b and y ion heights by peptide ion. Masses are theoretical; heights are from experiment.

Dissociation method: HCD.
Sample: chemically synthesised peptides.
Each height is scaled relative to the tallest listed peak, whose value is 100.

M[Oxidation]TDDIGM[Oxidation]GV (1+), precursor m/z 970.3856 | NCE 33
249.0903 43 b2
322.1431 10 y3
364.1173 18 b3
479.1442 100 b4
592.2283 7 b5

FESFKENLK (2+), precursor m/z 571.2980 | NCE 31
147.1128 47 y1
260.1969 9 y2
277.1183 87 b2
364.1503 21 b3
374.2398 15 y3
389.7265 7 y6++
433.2425 76 y7++
497.7638 43 y8++
503.2824 23 y4
631.3774 27 y5
778.4457 22 y6
865.4778 100 y7
882.3992 4 b7
994.5204 19 y8

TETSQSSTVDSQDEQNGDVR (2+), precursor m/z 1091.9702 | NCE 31
175.1190 22 y1
231.0975 24 b2
274.1874 100 y2
332.1452 19 b3
389.2143 7 y3
419.1772 10 b4
446.2358 24 y4
547.2358 9 b5
560.2787 21 y5
634.2679 7 b6
688.3373 16 y6
817.3799 23 y7
932.4068 18 y8
1060.4653 8 y9
1147.4974 30 y10
1262.5244 55 y11
1361.5928 23 y12
1462.6405 18 y13
1549.6725 25 y14
1636.7045 18 y15

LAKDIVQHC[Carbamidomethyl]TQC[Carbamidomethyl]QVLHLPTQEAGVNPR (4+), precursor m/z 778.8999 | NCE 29
175.1190 9 y1
185.1284 7 b2
272.1717 7 y2
313.2234 2 b3
386.2146 6 y3
428.2504 10 b4
485.2831 4 y4
534.7753 25 y10++
541.3344 4 b5
542.3045 22 y5
591.3173 10 y11++
613.3416 26 y6
640.4028 3 b6
644.6575 13 b16+++
647.8323 4 b11++
659.8467 5 y12++
683.3496 6 y18+++
727.8476 4 b12++
742.3842 27 y7
782.3795 6 y20+++
791.8769 11 b13++
841.4111 16 b14++
870.4428 16 y8
897.9531 11 b15++
909.9676 5 y16++
947.8093 3 b25+++
966.4825 15 b16++
971.4905 14 y9
1000.5028 5 y26+++
1023.0246 6 b17++
1024.5208 14 y18++
1068.5432 100 y10
1104.5360 5 y19++
1181.6273 11 y11
1318.6863 5 y12

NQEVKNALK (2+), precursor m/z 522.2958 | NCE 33
147.1128 67 y1
243.1088 65 b2
260.1969 17 y2
331.2340 9 y3
336.7238 2 y6++
357.1825 2 b6++
372.1514 34 b3
392.7010 5 b7++
401.2451 8 y7++
445.2769 30 y4
465.2744 24 y8++
471.2198 11 b4
573.3719 41 y5
599.3148 2 b5
672.4403 44 y6
713.3577 5 b6
784.3948 19 b7
801.4828 100 y7
897.4789 11 b8
929.5414 3 y8

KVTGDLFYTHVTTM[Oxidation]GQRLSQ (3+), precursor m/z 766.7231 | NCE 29
147.0764 100 y1
228.1707 15 b2
234.1084 13 y2
329.2183 8 b3
501.2667 7 b5
503.2936 7 y4
581.7982 36 b10++
631.3324 19 b11++
637.3195 18 y11++
687.8433 6 y12++
688.3737 18 y6
732.3801 8 b13++
769.3750 8 y13++
835.4091 12 y7
842.9092 8 y14++
899.4512 15 y15++
936.4567 13 y8
985.4755 13 y17++
1025.5303 16 b9
1035.9993 52 y18++
1037.5044 53 y9
1085.5334 19 y19++
1136.5729 15 y10
1273.6317 10 y11